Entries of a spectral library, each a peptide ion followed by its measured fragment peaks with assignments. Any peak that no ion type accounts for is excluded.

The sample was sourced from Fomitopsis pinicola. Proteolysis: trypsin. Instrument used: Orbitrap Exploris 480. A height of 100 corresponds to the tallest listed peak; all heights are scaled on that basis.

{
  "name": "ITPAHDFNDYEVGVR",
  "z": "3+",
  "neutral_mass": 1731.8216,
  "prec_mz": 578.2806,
  "mz_array": [136.076,175.119,187.145,197.129,215.139,331.211,430.278,559.322,675.803,1098.521,1213.552],
  "intensity_array": [29.86,34.33,100.00,29.39,68.72,23.74,26.07,22.34,32.90,18.86,29.45],
  "ion": ["imm Y","y1+","a2+","b2-H2O+","b2+","y3+","y4+","y5+","y11++","y9+","y10+"]
}
Confidence: 0.99

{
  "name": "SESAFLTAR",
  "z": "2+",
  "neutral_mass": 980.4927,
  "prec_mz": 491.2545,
  "mz_array": [120.081,158.092,175.119,189.086,217.082,304.113,347.204,460.288,607.353,678.397,765.423],
  "intensity_array": [41.23,21.02,61.93,58.41,58.14,12.56,16.12,26.70,44.94,26.49,100.00],
  "ion": ["imm F","y1-NH3+","y1+","a2+","b2+","b3+","y3+","y4+","y5+","y6+","y7+"]
}
Confidence: 0.99

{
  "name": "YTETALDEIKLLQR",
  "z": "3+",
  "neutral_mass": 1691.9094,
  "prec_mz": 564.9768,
  "mz_array": [136.076,175.119,237.123,247.105,265.118,529.350,599.859,657.440,770.524],
  "intensity_array": [100.00,22.38,22.83,8.80,9.76,8.66,8.67,10.44,9.88],
  "ion": ["imm Y","y1+","a2+","b2-H2O+","b2+","y4+","y10++","y5+","y6+"]
}
Confidence: 0.99